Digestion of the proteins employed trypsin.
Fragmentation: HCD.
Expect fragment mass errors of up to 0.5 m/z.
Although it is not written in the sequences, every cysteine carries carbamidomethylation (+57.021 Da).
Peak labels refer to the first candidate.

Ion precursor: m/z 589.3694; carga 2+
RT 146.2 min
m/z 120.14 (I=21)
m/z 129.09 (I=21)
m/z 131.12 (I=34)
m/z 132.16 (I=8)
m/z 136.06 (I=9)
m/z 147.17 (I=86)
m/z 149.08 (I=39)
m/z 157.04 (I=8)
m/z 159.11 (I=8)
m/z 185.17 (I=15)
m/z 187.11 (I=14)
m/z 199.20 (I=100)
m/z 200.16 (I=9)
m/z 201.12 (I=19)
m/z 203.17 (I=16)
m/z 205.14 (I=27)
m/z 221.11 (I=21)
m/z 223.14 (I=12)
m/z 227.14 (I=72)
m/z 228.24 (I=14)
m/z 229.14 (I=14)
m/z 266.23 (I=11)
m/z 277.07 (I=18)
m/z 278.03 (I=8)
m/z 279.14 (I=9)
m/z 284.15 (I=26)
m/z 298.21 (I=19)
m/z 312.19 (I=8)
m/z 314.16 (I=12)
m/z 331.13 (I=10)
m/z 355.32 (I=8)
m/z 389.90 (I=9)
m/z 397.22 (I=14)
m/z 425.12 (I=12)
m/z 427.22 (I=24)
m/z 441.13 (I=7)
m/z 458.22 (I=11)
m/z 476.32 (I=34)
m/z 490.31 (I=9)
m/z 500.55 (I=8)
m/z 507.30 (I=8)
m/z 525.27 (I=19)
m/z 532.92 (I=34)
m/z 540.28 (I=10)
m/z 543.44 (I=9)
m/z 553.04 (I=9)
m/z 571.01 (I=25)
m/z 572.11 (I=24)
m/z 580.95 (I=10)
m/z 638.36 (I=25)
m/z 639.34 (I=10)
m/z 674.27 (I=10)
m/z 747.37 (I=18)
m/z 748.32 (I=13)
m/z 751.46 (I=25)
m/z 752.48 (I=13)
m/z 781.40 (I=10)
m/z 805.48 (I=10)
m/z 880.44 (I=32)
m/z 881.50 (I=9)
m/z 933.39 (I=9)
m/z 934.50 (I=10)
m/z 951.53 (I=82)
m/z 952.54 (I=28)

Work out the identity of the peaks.
y1-H2O 129.09
y1 147.17
a2 199.20
b2 227.14
y2-H2O 266.23
y2 284.15
b3 298.21
y3 397.22
b4 427.22
y7 2+ 441.13
y8 2+ 476.32
y4-H2O 507.30
y4 525.27
y9 2+ 532.92
b5 540.28
y5 638.36
y5 iso1 639.34
y6 751.46
y6 iso1 752.48
b7 781.40
y7 880.44
y7 iso1 881.50
y8-NH3 934.50
y8 951.53
y8 iso1 952.54

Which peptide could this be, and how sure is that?
ILAELLQIHK
Confidence: high, 99%

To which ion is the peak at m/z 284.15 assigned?
mz=284.15; ion=y2; description=the last 2 residues (HK), charge 1+

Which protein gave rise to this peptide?
Transcriptional regulator ATRX (Atrx, Q61687), residues 2219 to 2228.